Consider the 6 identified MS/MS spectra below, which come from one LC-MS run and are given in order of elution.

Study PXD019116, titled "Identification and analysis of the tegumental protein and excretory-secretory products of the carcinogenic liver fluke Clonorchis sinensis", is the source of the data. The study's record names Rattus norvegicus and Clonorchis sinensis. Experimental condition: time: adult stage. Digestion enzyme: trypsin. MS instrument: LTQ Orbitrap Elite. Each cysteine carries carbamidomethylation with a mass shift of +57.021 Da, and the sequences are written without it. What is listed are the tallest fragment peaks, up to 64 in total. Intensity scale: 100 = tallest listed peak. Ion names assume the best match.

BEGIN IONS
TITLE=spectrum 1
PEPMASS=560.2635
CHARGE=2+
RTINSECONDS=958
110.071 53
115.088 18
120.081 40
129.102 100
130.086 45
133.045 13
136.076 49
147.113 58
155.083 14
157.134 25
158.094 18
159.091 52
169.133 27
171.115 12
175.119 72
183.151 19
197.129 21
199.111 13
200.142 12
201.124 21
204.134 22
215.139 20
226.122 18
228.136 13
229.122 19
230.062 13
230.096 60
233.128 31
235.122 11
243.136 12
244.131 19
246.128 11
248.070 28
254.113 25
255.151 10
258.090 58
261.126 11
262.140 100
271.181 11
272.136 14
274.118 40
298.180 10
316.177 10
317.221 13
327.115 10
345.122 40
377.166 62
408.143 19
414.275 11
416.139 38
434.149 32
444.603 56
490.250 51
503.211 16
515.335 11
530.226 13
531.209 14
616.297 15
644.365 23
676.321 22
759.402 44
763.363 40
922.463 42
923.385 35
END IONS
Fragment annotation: y(2) 262.140; y(1)-H2O 129.102; y(3) 377.166; y(1) 147.113; W immonium 159.091; y(4) 490.250; y(1)-NH3 130.086; int PCS 345.122; y(6) 763.363; int CSW-H2O 416.139; y(7) 923.385; int CSW 434.149; a(2) 169.133; b(2) 197.129; y(2)-H2O 244.131; int WLDD 530.226
Matches:
- VPCSWLDDK | 99%
Mods: only the fixed ones; Formula: C49H74N12O16S; Cleavages seen: 6 of 8

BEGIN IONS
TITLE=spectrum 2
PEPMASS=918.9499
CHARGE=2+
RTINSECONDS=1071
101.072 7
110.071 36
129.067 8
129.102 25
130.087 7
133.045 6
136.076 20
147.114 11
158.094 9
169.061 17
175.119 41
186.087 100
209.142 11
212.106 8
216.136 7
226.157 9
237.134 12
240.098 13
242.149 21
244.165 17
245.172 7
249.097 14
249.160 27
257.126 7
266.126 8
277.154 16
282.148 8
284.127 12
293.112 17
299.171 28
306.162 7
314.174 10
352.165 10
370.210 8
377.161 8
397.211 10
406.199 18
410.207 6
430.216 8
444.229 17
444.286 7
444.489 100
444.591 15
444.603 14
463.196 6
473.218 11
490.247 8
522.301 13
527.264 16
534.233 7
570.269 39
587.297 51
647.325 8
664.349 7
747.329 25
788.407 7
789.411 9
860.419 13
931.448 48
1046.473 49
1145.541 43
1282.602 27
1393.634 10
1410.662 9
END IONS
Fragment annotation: b(2) 186.087; y(5) 587.297; y(9) 1046.473; y(8) 931.448; y(10) 1145.541; y(1) 175.119; y(5)-NH3 570.269; H immonium 110.071; b(3) 299.171; y(11) 1282.602; y(6) 747.329; int QL 242.149; b(2)-NH3 169.061; y(7) 860.419; int HV 237.134; y(4)-NH3 473.218; y(12)-NH3 1393.634; y(12) 1410.662; a(2) 158.094; y(4) 490.247; int QH 266.126; int QLQ 370.210; b(3)-NH3 282.148; Q immonium 101.072; y(2) 306.162; int QQ 257.126; b(4)-NH3 410.207; C(cam) immonium 133.045
Matches:
- GQLQQHVDAICPPSMR | 99%
Mods: only the fixed ones; Formula: C76H125N25O24S2; Cleavages seen: 13 of 15

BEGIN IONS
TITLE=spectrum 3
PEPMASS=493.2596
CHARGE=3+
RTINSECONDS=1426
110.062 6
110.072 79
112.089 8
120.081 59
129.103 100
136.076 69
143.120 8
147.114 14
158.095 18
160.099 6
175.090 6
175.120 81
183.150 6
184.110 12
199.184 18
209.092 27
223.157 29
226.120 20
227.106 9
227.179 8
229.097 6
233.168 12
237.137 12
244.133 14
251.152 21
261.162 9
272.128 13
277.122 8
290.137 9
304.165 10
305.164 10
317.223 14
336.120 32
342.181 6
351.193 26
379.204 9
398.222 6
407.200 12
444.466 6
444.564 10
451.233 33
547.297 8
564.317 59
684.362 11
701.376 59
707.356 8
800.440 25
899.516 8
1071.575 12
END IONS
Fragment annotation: y(1) 175.120; H immonium 110.072; Y immonium 136.076; F immonium 120.081; y(4) 564.317; y(5) 701.376; y(3) 451.233; int YGD 336.120; int HL-CO 223.157; y(5)^2 351.193; y(6) 800.440; int HL 251.152; y(3)^2 226.120; y(1)-NH3 158.095; b(2) 244.133; int GDV 272.128; int VH 237.137; int LF-CO 233.168; b(3) 407.200; y(9) 1071.575; y(5)-NH3 684.362; y(2) 304.165; int LF 261.162; b(2)-NH3 227.106; a(3) 379.204; int FE 277.122; y(4)-NH3 547.297; R-NH3 immonium 112.089; y(7) 899.516; y(5)-H2O^2 342.181; int HLF 398.222
Matches:
- DKYGDVVHLFER | 95%
Mods: none; Formula: C67H100N18O20; Cleavages seen: 9 of 11

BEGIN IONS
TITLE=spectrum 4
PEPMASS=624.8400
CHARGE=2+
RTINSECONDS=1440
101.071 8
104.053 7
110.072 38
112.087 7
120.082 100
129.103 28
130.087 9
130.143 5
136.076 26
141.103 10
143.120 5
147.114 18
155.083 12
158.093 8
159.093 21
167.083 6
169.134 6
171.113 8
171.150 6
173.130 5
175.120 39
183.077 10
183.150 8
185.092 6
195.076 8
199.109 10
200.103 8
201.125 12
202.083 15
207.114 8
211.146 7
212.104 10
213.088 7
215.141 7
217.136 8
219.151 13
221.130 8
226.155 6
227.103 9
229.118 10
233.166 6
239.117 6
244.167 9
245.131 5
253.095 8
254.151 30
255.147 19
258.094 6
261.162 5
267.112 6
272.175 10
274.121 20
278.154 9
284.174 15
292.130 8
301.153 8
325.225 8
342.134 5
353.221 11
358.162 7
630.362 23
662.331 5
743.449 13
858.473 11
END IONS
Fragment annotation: F immonium 120.082; y(1) 175.120; y(6) 630.362; b(3)-H2O 274.121; y(7) 743.449; y(8) 858.473; y(1)-NH3 158.093; b(3) 292.130; R-NH3 immonium 112.087
Matches:
- GSFVDIPTSGLR | 85%
Mods: none; Formula: C55H89N15O18; Cleavages seen: 5 of 11

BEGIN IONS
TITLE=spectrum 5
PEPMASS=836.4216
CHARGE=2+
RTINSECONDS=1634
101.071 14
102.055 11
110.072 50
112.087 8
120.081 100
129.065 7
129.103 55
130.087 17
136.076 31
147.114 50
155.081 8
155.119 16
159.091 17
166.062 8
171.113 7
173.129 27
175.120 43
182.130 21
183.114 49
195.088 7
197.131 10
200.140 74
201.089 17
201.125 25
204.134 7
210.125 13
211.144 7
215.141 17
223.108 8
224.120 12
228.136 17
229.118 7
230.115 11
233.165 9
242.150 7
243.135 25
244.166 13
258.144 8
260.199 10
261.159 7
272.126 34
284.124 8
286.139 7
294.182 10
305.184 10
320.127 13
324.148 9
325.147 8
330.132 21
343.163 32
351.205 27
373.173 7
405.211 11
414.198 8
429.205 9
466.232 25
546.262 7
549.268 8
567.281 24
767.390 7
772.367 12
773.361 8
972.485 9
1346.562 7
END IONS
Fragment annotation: F immonium 120.081; a(2) 200.140; y(1)-H2O 129.103; y(1) 147.114; y(3) 351.205; y(4) 466.232; y(5) 567.281; b(2) 228.136; y(1)-NH3 130.087; a(1) 101.071; b(2)-H2O 210.125; int FDG 320.127; y(2) 294.182; y(5)-H2O 549.268; int GLS 258.144; y(7) 767.390; int DGL 286.139; int DGLS 373.173
Matches:
- QVFDGLSSASITN[Deamidated]GFK | 90%
Mods: deamidation on N13; Formula: C74H114N18O26; Cleavages seen: 7 of 15

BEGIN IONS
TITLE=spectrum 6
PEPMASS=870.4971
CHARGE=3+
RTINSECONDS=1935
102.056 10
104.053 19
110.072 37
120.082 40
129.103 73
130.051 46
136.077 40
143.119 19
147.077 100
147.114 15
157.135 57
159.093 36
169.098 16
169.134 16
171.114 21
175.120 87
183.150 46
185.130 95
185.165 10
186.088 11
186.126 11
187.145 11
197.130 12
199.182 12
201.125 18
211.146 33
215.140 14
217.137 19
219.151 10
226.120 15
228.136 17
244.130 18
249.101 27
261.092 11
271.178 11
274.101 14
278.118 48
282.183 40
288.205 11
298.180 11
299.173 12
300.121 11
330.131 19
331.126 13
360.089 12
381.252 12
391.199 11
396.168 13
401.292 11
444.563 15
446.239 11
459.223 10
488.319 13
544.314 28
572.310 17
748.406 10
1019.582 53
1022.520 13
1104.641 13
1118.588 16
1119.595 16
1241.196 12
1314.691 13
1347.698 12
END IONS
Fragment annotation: y(1) 175.120; y(18)^2 1019.582; int PIA 282.183; F immonium 120.082; a(6) 544.314; b(6) 572.310; y(9) isotope 1119.595; y(9) 1118.588; b(2)-NH3 169.098; y(4) 488.319; y(11)-NH3 1314.691; y(20)^2 1104.641; int GSEG 331.126; int AVQ 299.173; int GLPI 381.252; y(23)^2 1241.196; b(2) 186.126; y(2)-NH3 271.178; y(2) 288.205; b(5) 459.223; E immonium 102.056
Matches:
- KGSEGLPIAVQVVGRPFQEETVLR | 90%
Mods: none; Formula: C116H193N33O35; Cleavages seen: 9 of 23